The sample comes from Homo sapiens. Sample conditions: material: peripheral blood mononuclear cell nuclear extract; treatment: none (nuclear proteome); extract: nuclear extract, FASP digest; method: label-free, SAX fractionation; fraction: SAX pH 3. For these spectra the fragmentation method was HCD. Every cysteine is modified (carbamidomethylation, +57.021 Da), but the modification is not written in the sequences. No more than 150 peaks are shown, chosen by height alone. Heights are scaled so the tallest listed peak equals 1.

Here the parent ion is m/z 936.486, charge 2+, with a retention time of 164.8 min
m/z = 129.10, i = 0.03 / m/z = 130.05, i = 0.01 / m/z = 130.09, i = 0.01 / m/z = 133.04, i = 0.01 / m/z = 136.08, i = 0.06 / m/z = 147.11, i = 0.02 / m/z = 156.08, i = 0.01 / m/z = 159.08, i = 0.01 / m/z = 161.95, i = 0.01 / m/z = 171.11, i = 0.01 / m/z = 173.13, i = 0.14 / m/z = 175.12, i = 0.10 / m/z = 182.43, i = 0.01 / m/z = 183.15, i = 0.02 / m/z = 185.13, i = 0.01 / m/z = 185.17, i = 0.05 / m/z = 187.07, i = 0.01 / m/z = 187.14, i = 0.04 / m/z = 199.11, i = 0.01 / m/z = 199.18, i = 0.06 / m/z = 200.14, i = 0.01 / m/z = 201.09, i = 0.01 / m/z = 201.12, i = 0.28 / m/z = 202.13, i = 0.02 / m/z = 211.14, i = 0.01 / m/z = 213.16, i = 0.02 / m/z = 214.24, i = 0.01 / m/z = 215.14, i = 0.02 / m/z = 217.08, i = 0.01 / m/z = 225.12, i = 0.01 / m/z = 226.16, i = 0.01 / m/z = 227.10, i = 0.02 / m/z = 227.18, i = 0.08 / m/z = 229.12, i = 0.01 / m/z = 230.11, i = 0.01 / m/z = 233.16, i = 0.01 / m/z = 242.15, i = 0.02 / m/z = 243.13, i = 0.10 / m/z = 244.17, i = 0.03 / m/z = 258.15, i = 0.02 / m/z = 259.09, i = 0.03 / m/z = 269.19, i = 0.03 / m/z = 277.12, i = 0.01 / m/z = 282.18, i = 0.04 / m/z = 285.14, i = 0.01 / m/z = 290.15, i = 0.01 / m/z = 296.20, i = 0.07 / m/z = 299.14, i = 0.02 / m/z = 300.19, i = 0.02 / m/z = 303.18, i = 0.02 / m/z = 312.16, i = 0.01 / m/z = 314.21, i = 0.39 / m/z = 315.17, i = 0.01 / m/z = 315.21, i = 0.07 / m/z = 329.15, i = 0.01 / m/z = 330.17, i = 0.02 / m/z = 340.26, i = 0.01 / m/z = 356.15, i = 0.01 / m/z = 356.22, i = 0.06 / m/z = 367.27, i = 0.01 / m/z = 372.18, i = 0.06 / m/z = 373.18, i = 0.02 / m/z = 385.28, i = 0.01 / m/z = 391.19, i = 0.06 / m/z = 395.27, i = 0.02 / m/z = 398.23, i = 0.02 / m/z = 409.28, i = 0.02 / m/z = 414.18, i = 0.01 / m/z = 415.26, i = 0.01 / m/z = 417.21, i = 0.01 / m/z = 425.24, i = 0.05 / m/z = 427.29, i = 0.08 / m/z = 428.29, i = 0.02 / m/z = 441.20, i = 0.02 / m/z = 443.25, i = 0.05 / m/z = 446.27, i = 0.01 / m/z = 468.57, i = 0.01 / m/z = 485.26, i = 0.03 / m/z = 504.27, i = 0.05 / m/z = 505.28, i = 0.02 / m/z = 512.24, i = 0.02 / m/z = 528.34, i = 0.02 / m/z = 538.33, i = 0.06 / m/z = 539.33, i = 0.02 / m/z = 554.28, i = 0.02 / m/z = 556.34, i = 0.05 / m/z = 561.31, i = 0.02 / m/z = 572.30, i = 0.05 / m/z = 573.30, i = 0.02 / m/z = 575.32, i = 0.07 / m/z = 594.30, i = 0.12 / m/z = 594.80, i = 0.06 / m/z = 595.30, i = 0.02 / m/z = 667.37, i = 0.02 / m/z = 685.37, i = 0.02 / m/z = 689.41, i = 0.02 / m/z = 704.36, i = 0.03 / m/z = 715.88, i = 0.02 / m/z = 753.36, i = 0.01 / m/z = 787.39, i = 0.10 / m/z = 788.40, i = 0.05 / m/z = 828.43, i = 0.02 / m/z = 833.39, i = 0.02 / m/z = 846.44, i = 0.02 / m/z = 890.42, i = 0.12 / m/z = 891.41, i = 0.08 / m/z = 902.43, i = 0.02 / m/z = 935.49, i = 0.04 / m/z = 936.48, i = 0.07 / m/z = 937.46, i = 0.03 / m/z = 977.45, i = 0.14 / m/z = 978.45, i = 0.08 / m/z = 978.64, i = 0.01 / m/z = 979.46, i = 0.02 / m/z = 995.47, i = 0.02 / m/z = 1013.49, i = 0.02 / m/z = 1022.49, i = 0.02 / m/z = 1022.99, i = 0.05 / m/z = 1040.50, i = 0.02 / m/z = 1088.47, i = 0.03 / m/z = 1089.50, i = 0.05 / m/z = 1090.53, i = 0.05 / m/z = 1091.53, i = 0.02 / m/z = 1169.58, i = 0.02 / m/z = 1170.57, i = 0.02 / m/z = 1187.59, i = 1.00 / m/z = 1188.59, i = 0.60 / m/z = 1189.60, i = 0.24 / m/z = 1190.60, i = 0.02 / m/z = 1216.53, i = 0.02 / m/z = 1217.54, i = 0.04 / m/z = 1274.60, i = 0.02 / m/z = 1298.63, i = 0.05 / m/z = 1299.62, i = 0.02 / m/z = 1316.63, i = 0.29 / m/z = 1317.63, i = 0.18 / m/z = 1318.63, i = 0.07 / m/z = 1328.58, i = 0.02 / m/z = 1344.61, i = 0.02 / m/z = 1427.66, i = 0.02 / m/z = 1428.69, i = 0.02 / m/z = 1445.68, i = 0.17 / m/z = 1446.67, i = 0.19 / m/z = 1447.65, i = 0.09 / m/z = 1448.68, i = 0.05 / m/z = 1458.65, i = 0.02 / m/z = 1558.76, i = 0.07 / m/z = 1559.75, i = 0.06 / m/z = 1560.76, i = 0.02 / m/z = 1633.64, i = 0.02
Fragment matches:
mz,ion
175.12,y1
290.15,y2
391.19,y3
504.27,y4
575.32,y5
704.36,y6
833.39,y7
890.42,y8
977.45,y9
1090.53,y10
1187.59,y11
594.30,y11 2+
1316.63,y12
1445.68,y13
1558.76,y14
201.12,b2
314.21,b3
427.29,b4
556.34,b5
685.37,b6
1169.58,y11-H2O
1170.57,y11-NH3
1298.63,y12-H2O
1299.62,y12-NH3
1427.66,y13-H2O
296.20,b3-H2O
409.28,b4-H2O
538.33,b5-H2O
667.37,b6-H2O
173.13,a2
528.34,a5
936.48,precursor 2+
159.08,int GE-CO
183.15,int PL-CO
185.13,int AL
187.07,int GE
187.14,int LT-CO
199.11,int EP-CO
199.18,int LL-CO
201.09,int EA
211.14,int PL
215.14,int LT
217.08,int TD
225.12,int LE-H2O
227.10,int EP
227.18,int LL
243.13,int LE
258.15,int LSG
259.09,int EE
312.16,int LTD-H2O
330.17,int LTD
356.15,int EEP
356.22,int LLE
372.18,int LEE
485.26,int LLEE
202.13,b2 iso1
315.21,b3 iso1
373.18,int LEE iso1
505.28,y4 iso1
539.33,b5-H2O iso1
594.80,y11 2+ iso1
595.30,y11 2+ iso2
891.41,y8 iso1
978.45,y9 iso1
979.46,y9 iso2
1091.53,y10 iso1
1188.59,y11 iso1
1189.60,y11 iso2
1190.60,y11 iso3
1317.63,y12 iso1
1318.63,y12 iso2
1446.67,y13 iso1
1559.75,y14 iso1
1560.76,y14 iso2
Plausible peptides:
  SLLLEEPLSGEEALTDR (0.99)
Modified residues: none; Explained intensity: 77%; Neutral mass: 1870.957 Da; Residues whose order the peaks leave open: S1-L2